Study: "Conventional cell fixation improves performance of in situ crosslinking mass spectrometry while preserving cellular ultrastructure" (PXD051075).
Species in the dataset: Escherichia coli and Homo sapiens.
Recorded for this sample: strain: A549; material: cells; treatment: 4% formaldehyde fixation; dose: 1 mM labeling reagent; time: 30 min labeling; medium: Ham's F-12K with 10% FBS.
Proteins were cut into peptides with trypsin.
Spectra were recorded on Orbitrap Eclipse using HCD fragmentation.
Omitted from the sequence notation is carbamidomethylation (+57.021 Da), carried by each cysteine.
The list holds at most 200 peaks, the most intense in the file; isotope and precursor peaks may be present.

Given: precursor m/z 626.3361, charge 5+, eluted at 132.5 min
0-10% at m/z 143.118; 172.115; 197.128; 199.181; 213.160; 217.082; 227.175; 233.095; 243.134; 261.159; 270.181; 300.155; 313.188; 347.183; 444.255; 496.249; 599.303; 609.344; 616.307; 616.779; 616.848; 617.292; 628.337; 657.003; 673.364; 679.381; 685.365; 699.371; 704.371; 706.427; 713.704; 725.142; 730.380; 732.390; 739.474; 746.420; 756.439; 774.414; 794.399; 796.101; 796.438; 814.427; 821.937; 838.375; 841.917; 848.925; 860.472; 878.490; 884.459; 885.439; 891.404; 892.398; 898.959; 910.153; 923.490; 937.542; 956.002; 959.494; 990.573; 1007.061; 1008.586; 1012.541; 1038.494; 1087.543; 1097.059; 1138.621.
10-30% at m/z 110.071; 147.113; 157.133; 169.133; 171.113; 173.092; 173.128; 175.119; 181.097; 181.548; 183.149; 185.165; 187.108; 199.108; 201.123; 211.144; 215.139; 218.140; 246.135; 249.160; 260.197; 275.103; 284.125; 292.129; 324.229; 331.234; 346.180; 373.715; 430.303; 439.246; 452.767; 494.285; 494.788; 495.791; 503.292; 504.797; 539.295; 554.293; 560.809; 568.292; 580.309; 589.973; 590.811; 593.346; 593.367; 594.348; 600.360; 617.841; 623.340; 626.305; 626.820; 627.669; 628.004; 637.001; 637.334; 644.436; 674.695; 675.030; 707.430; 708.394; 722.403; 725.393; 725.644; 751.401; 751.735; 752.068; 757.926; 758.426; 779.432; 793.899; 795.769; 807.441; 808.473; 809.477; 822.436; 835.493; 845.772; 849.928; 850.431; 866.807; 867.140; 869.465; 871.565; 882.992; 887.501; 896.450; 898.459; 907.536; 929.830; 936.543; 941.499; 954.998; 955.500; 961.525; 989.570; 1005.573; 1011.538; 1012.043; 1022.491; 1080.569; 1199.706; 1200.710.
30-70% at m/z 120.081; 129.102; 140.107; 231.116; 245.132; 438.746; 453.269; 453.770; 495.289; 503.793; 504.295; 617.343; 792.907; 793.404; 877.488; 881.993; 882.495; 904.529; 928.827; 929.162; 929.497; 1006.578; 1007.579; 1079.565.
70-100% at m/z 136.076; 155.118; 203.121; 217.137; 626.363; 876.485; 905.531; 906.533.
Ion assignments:
110.071: imm. H
129.102: y1-H2O
136.076: imm. Y
147.113: y1
203.121: a2
231.116: b2
260.197: y2
284.125: internal PAD
300.155: internal IGE
324.229: internal PII
331.234: y3
430.303: y4
438.746: y8^2+
439.246: y8^2+ iso1
495.289: y9^2+
495.791: y9^2+ iso1
593.367: y5
600.360: y11^2+
617.292: internal PADYVA
708.394: y6
713.704: b19^3+
751.401: b20^3+
751.735: b20^3+ iso1
752.068: b20^3+ iso2
779.432: y7
795.769: y21^3+
796.101: y21^3+ iso1
796.438: y21^3+ iso2
845.772: b23^3+
866.807: y23^3+
867.140: y23^3+ iso1
876.485: y8
877.488: y8 iso1
878.490: y8 iso2
881.993: y16^2+
882.495: y16^2+ iso1
882.992: y16^2+ iso2
896.450: b16^2+
928.827: y25^3+
929.162: y25^3+ iso1
929.497: y25^3+ iso2
929.830: y25^3+ iso3
989.570: y9
990.573: y9 iso1
1007.061: y18^2+
1199.706: y11
1200.710: y11 iso1
Proposed peptides:
1. VMIGENVDEKHLPTLDHPIIPADYVAIK	99%
PTMs: none | Calculated mass: 3126.6424 Da | Explained intensity: 30% | Bonds covered: 17 of 27 | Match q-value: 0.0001 | Taxon: Homo sapiens | Observed mass: 3126.644 Da | Order not shown by the fragments: V1-M2, G4-E5, N6-V7, D8-K10, H11-L12, P13-D16, P18-I19
Probably co-isolated: LMTPTLSFLAR, charge 2, m/z 625.35; its peaks: y1 175.119, b2 245.132, b3 346.180, y5 593.346, y6 706.427, y8 904.529, y9 1005.573